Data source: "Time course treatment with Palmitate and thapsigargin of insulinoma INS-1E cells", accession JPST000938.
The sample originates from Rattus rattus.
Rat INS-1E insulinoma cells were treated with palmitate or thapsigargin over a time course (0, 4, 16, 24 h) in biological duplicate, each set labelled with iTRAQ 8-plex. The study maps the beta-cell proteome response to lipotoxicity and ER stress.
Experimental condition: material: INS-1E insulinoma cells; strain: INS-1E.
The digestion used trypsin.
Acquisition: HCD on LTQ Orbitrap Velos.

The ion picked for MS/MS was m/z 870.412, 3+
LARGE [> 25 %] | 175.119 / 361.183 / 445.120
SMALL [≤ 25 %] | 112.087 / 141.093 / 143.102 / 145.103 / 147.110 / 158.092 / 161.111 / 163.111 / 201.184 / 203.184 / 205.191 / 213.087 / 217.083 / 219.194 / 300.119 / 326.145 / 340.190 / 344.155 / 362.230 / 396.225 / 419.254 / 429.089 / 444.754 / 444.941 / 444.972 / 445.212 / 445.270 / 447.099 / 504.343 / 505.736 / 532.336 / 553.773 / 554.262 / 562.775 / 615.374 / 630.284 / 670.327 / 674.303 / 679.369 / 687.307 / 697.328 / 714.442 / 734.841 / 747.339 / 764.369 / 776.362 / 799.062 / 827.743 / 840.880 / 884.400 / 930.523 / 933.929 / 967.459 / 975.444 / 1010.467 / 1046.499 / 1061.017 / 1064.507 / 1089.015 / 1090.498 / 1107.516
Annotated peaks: y1 +R (175.119); y3 +GE (361.183); y6 +PGD (630.284); y7 +G (687.307); y7 2+ (344.155); y11 2+ (562.775); y13 2+ +SQ (670.327); y14 2+ +E (734.841); b1 +[iTRAQ8plex]-G (362.230); b2 +G (419.254); b3 +L (532.336); b4 +M[Oxidation] (679.369); y1-NH3 (158.092); y10-NH3 (1010.467); y10-NH3 2+ (505.736); y11-NH3 (1107.516); y11-H2O 2+ (553.773); y11-NH3 2+ (554.262); b4-CH4SO (615.374); b5-CH4SO (714.442); b7-CH4SO (930.523); a3 (504.343); SE internal (217.083); imm. R-NH3 (112.087)
Possible identities: {"[iTRAQ8plex]-GGLM[Oxidation]VSEM[Oxidation]ESQPPSRGPGDGER": "very strong"}
Mods: an iTRAQ 8-plex tag on the N-terminus, oxidation on M4 and oxidation on M8 | Calculated monoisotopic mass: 2608.2164 Da | Matched intensity: 50% | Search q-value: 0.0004 | Order taken from the database: V5-M8, S10-Q11, P12-R15, P17-D19, G20-E21